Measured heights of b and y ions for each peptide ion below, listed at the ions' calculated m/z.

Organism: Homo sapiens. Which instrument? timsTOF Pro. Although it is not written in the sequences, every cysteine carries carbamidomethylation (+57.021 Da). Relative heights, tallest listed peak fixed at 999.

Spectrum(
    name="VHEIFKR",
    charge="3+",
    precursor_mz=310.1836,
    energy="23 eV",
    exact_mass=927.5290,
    mz_array=np.array([303.214,366.177,415.238,450.282,563.366,692.409]),
    intensity_array=np.array([999,852,960,705,627,656]),
    annotation=["y_2","b_3","y_6++","y_3","y_4","y_5"]
)

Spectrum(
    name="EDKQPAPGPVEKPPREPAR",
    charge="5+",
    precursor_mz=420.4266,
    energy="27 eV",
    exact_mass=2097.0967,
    mz_array=np.array([246.156,314.680,343.209,373.172,411.733,475.780,501.230,540.301,589.836,598.283,638.362,666.873,725.405,822.458]),
    intensity_array=np.array([492,365,426,317,431,322,990,999,497,265,705,379,260,246]),
    annotation=["y_2","y_5++","y_3","b_3","y_7++","y_8++","b_4","y_9++","y_10++","b_5","y_11++","y_12++","y_6","y_7"]
)

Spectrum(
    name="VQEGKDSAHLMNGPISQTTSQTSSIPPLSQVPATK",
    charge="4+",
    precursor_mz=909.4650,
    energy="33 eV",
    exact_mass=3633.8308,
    mz_array=np.array([416.250,519.303,643.377,789.391,815.389,896.936,940.546,997.984,1037.599,1196.573,1299.627,1324.747]),
    intensity_array=np.array([859,867,438,925,83,545,446,627,908,421,999,182]),
    annotation=["y_4","y_10++","y_6","b_15++","b_8","b_17++","y_9","b_19++","y_10","b_11","b_25++","y_13"]
)

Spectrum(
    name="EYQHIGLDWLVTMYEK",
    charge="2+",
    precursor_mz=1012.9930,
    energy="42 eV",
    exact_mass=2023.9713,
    mz_array=np.array([439.219,558.231,671.307,671.315,841.420,956.447]),
    intensity_array=np.array([999,556,716,782,858,415]),
    annotation=["y_3","b_4","y_5","b_5","b_7","b_8"]
)

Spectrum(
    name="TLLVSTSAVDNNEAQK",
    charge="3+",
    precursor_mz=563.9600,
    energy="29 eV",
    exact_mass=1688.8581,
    mz_array=np.array([215.139,328.223,459.220,475.251,681.828,738.370,794.912]),
    intensity_array=np.array([608,423,154,384,833,999,941]),
    annotation=["b_2","b_3","y_8++","y_4","y_13++","y_14++","y_15++"]
)

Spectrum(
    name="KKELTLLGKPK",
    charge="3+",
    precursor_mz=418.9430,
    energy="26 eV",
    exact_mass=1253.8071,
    mz_array=np.array([244.166,257.197,357.231,429.282,499.324,542.366,563.863,600.372,655.450,713.456]),
    intensity_array=np.array([728,508,855,449,372,686,999,601,423,76]),
    annotation=["y_2","b_2","b_6++","y_4","b_4","y_5","y_10++","b_5","y_6","b_6"]
)

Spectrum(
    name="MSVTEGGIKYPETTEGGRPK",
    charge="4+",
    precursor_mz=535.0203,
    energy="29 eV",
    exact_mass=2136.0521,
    mz_array=np.array([219.080,229.148,244.166,318.148,322.180,372.704,400.267,419.196,423.227,457.288,514.310,533.766,536.275,548.238,582.292,605.260,617.807,643.352,662.281,681.854,738.396,744.400,747.861,766.907,775.365,795.418,845.448,859.939,903.460,910.463,947.454,974.490,1003.513,1066.524,1071.543,1234.606,1292.619,1362.701,1475.785]),
    intensity_array=np.array([61,105,75,27,57,98,23,83,71,124,715,101,158,55,61,69,189,999,52,33,67,301,36,61,39,106,195,137,33,94,62,152,37,42,135,74,58,31,70]),
    annotation=["b_2","y_4++","y_2","b_3","y_6++","y_7++","y_3","b_4","y_8++","y_4","y_5","b_10++","y_10++","b_5","b_11++","b_6","y_11++","y_6","b_7","y_12++","y_13++","y_7","b_14++","y_14++","b_8","y_15++","y_8","y_16++","b_9","y_17++","b_18++","y_9","y_19++","b_10","y_10","y_11","b_12","y_12","y_13"]
)

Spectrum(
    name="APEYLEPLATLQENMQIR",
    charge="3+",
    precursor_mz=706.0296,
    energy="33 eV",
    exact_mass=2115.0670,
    mz_array=np.array([298.140,416.262,459.727,461.203,547.302,574.287,661.345,703.330,707.380,790.388,800.383,913.467,918.446,984.504,1031.530,1085.551,1132.578,1203.615]),
    intensity_array=np.array([526,892,799,206,646,713,579,999,500,160,286,559,726,513,466,792,446,380]),
    annotation=["b_3","y_3","y_7++","b_4","y_4","b_5","y_5","b_6","y_12++","y_6","b_7","b_8","y_7","b_9","y_8","b_10","y_9","y_10"]
)